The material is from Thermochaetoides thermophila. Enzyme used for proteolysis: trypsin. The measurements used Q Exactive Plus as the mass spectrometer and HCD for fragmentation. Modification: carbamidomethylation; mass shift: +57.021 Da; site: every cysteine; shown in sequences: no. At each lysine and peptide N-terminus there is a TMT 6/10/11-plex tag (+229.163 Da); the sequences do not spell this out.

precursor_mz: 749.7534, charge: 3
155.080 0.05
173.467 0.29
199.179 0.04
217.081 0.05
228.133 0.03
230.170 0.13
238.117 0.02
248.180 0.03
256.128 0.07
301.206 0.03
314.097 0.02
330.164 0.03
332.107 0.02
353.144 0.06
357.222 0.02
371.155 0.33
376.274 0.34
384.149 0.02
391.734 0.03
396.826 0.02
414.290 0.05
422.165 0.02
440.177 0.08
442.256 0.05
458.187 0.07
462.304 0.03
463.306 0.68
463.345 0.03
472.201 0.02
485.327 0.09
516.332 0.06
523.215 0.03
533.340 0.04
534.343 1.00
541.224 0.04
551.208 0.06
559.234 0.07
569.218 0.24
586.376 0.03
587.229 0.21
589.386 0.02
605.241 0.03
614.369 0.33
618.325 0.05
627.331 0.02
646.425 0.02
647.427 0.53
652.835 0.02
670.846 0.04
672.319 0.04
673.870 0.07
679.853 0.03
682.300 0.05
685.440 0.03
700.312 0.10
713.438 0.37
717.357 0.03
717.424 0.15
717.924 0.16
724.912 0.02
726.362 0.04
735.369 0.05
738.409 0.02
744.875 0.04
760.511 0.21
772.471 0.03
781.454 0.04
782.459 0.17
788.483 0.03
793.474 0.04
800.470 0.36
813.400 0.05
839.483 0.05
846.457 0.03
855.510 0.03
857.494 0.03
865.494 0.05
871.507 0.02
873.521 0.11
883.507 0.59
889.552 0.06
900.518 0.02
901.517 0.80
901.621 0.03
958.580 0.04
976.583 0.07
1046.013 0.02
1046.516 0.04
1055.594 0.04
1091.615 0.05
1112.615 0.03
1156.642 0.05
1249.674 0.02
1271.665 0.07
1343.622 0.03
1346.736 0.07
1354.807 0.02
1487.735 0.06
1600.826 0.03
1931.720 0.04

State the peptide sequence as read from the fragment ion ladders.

Precursor record: m/z 749.7534 | charge 3+ | neutral mass 2246.238 Da.

Take water plus a proton (19.018) as the start and read the y series from the C-terminus:
y1 376.274: +357.256 = K(+229.16)
y2 463.306: +87.032 = S
y3 534.343: +71.037 = A
y4 647.427: +113.084 = L/I
y5 760.511: +113.084 = L/I
y6 889.552: +129.041 = E
y7 976.583: +87.031 = S
y8 1091.615: +115.032 = D
y10 1249.674: +158.059 = tentatively A + S, or G + T, order unknown
y11 1346.736: +97.062 = P
MH+ exceeds the last y ion by 900.51, corresponding to an open gap

b series (read from the N-terminus; start 1.007, a proton):
b1 301.206: +300.199 = A with the terminal +229.16
b2 414.290: +113.084 = L/I
b3 485.327: +71.037 = A
b4 614.369: +129.042 = E
b5 713.438: +99.069 = V
b6 800.470: +87.032 = S
b7 901.517: +101.047 = T
b9 1055.594: +154.077 = tentatively G + P, order unknown
b10 1156.642: +101.048 = T
b11 1271.665: +115.023 = D
b13 1487.735: +216.070 = tentatively D + T, or E + S, order unknown
b14 1600.826: +113.091 = L/I

Between the cleavages of b 1055.594 and y 1249.674, by the precursor mass: 57.02 = G

The peptide that matches is ALAEVSTPGTDSELIASK, with a calculated mass of 2246.241 Da. The steps do not tell L from I, so the letters chosen there are not shown by the ladders.

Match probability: 0.99
Interpreted peaks: 155.080 PG internal, 217.081 TD internal, 230.170 intact tag, 238.117 TPG-H2O internal, 256.128 TPG internal, 301.206 b1, 314.097 DSE-H2O internal, 330.164 SEL internal, 332.107 DSE internal, 371.155 PGTD internal, 376.274 y1, 414.290 b2, 458.187 PGTDS internal, 463.306 y2, 485.327 b3, 516.332 y3-H2O, 534.343 y3, 586.376 a4, 587.229 PGTDSE internal, 614.369 b4, 647.427 y4, 673.870 y11++, 685.440 a5, 713.438 b5, 760.511 y5, 772.471 a6, 782.459 b6-H2O, 800.470 b6, 873.521 a7, 883.507 b7-H2O, 889.552 y6, 901.517 b7, 958.580 y7-H2O, 976.583 y7, 1055.594 b9, 1091.615 y8, 1156.642 b10, 1249.674 y10, 1271.665 b11, 1346.736 y11, 1487.735 b13, 1600.826 b14